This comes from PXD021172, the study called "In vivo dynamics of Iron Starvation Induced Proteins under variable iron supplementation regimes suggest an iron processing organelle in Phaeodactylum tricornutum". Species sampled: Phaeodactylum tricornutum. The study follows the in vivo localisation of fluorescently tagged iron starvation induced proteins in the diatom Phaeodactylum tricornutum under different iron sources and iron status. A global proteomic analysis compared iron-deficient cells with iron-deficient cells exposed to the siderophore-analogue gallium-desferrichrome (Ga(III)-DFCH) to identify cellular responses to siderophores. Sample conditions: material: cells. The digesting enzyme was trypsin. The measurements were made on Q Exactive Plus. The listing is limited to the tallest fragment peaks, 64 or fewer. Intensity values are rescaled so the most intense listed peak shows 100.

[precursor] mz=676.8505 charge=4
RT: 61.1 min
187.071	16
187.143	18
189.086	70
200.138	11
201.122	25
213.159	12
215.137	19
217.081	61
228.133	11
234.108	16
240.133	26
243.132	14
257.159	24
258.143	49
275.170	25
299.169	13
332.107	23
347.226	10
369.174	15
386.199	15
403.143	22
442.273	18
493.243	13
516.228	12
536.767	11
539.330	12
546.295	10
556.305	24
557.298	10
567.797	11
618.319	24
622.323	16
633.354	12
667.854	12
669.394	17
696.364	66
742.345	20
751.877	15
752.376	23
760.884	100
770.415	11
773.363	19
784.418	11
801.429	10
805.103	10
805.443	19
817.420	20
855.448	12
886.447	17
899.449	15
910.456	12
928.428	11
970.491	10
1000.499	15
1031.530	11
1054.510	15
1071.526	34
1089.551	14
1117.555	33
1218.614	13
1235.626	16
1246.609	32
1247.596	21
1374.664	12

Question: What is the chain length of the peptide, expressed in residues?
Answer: 25 residues in total.

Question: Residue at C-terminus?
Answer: K (lysine).

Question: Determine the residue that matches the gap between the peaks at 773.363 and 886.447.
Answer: The two peaks differ by 113.084; this matches leucine or isoleucine (L/I), residue mass 113.084.

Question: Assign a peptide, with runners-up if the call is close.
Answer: SEDALKELNAIEGVTAIRGDAFEQK
Certainty: very high

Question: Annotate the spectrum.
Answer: 187.071 -> DA internal, 189.086 -> a2, 200.138 -> LN-CO internal, 201.122 -> VT internal, 215.137 -> EL-CO internal, 217.081 -> b2, 228.133 -> LN internal, 243.132 -> EL internal, 257.159 -> y2-H2O, 258.143 -> y2-NH3, 275.170 -> y2, 299.169 -> LNA internal, 332.107 -> b3, 369.174 -> y6²⁺, 386.199 -> y3-H2O, 403.143 -> b4, 442.273 -> TAIR internal, 516.228 -> b5, 567.797 -> y10²⁺, 618.319 -> y11²⁺, 667.854 -> y12²⁺, 696.364 -> y13²⁺, 751.877 -> y14-H2O²⁺, 752.376 -> y14-NH3²⁺, 760.884 -> y14²⁺, 773.363 -> b7, 817.420 -> y15²⁺, 886.447 -> b8, 1071.526 -> b10, 1117.555 -> y10-NH3, 1218.614 -> y11-NH3, 1235.626 -> y11

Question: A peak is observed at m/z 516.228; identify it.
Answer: The signal at m/z 516.228 corresponds to b5, namely the first 5 residues (SEDAL), charge 1+.

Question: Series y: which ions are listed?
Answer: y2, y6, y10, y11, y12, y13, y14 and y15.

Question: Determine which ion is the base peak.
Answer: The ion observed at m/z 760.884 is y14²⁺. It represents the last 14 residues (EGVTAIRGDAFEQK), charge 2+.